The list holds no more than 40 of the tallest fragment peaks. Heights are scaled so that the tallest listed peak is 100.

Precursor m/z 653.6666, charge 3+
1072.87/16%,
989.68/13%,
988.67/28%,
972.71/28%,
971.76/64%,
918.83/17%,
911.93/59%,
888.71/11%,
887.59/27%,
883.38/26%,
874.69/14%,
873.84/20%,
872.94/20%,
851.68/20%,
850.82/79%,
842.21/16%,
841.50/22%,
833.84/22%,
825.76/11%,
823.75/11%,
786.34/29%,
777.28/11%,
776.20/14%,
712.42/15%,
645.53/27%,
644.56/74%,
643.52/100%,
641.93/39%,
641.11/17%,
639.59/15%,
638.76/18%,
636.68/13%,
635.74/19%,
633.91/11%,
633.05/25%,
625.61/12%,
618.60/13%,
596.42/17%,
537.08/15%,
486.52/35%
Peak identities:
ion	m/z
y7	874.69
y8	971.76
y8^2	486.52
y9	1072.87
y9^2	537.08
y13^2	776.20
y14^2	833.84
y15^2	883.38
y16^2	911.93
b6	643.52
b8	887.59
b9	988.67
b14^2	786.34
b15^2	850.82
b8 isotope	888.71
y8 isotope	972.71
b9 isotope	989.68
Proposed sequence: HGVDAYPFTPEKLDEIK
Match confidence: almost certain
Not ruled out: n/a
Share of listed intensity explained: 56%; Bond coverage: 10 of 16; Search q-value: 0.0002; Neutral mass: 1957.978 Da

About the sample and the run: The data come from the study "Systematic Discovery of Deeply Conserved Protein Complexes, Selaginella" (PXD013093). The specimen is from Selaginella moellendorffii. Native extract in Tris/NaCl/NP40 buffer; SEC or triple-column ion exchange (PolyWax, PolyWax, PolyCAT) HPLC fractionation; SP3 or ultrafiltration buffer exchange, reduction/alkylation, trypsin digest, C18 desalting; 75 min data-dependent LC-MS/MS on Orbitrap Fusion/Lumos. The sample: run type: fraction series; material: green tissue; extract: native protein extract, size exclusion chromatography; fraction: SEC fraction 23. The digest was prepared with trypsin. Instrument for these spectra: Orbitrap Fusion Lumos. Expect fragment mass errors of up to 0.5 m/z.